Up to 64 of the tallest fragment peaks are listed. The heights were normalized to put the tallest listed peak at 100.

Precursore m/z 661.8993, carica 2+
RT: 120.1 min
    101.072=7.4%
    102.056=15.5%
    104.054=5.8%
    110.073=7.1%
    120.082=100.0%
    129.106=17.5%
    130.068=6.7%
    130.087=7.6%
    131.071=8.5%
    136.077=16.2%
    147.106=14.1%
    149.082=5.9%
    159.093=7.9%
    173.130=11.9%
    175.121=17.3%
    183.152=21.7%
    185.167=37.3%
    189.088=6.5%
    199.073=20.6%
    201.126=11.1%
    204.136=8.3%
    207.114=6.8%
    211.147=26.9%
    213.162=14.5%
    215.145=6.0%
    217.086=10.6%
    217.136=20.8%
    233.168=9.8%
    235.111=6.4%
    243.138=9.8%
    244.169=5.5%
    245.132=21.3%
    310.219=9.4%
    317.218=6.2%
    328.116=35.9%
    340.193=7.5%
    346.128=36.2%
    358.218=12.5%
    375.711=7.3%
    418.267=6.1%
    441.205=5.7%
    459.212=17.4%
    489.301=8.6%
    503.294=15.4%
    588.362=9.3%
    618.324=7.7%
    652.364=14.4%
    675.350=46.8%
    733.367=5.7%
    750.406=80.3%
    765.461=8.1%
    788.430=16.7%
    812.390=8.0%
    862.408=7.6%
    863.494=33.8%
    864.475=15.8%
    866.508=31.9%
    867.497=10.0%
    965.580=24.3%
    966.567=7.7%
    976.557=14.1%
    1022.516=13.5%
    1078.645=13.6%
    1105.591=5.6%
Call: FPLVTLYATLGK, near certain, 99%
PTMs: none | Elemental formula: C65H103N13O16 | Theoretical neutral mass: 1321.7646 Da | Precursor error: +14.7 ppm | Explained intensity: 30% | Cleavages seen: 10 of 11 | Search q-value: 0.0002 | Species: Homo sapiens | Neutral mass: 1321.784 Da | Order not fixed by the main ion series: G11-K12
Annotated peaks:
- 120.082: imm. F
- 130.087: y1-NH3
- 136.077: imm. Y
- 204.136: y2
- 217.136: a2
- 245.132: b2
- 317.218: y3
- 358.218: b3
- 418.267: y4
- 489.301: y5
- 588.362: y11^2+
- 652.364: y6
- 765.461: y7
- 866.508: y8
- 965.580: y9
- 1078.645: y10

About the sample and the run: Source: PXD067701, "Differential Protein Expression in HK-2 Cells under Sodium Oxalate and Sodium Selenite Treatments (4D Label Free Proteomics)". Sample origin: Homo sapiens. Sample details: strain: HK-2; material: cells. The peptides result from digestion with trypsin. The spectra come from Q Exactive, and fragmentation was by HCD.